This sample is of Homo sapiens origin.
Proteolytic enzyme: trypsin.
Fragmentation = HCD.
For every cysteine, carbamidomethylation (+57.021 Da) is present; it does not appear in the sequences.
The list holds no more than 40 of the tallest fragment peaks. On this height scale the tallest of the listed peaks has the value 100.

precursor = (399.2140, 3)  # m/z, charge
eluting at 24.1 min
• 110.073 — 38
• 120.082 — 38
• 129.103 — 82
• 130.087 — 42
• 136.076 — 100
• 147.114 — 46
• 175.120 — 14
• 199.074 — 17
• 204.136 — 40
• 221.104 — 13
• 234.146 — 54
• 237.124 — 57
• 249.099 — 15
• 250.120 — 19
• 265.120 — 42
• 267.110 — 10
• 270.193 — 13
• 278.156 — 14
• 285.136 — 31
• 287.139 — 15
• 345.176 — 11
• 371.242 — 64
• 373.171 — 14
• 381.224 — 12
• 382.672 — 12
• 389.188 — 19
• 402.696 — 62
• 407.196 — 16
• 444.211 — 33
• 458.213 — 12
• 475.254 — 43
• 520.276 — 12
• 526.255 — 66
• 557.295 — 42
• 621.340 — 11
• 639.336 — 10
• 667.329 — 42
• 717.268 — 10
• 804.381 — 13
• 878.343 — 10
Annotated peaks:
m/z 129.103: y1-H2O
m/z 130.087: y1-NH3
m/z 136.076: Imm-Y
m/z 147.114: y1
m/z 234.146: y2
m/z 345.176: a3
m/z 373.171: b3
m/z 444.211: b4
m/z 526.255: y4
m/z 557.295: b5
m/z 639.336: y5
Peptide call: KEDALLYQ[+0.9840]SK
Est. probability: 0.99
Mods: deamidation on Q8
Calculated mass: 1194.6132 Da
Cleavages seen: 6 of 9
Taxon: Homo sapiens
Neutral mass: 1194.620 Da
Order not fixed by the main ion series: K1-D3, Y7-Q8